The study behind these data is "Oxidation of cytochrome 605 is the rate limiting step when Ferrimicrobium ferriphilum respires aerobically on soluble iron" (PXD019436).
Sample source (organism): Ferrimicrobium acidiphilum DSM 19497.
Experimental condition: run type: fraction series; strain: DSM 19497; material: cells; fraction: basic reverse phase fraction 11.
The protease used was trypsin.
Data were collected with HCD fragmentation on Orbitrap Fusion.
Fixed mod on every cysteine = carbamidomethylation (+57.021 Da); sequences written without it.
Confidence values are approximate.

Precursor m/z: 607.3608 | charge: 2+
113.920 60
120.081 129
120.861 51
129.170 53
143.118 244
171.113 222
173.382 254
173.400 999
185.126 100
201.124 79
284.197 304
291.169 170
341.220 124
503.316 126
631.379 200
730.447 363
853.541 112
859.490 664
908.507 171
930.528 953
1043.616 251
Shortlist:
* GLLAQ[+0.9840]VQLVGSK [confident]
Molecular formula: C54H96N14O17
Calculated monoisotopic mass: 1212.7078 Da
Precursor mass error: -0.6 ppm
Neutral mass: 1212.707 Da
Order taken from the database: G1-L2, L8-V9, G10-K12
Peak identities: y3 291.17; y5 503.32; y6 631.38; y7 730.45; y8 859.49; y9 930.53; y10 1043.62; b2 171.11; b3 284.20; a2 143.12; internal VQL 341.22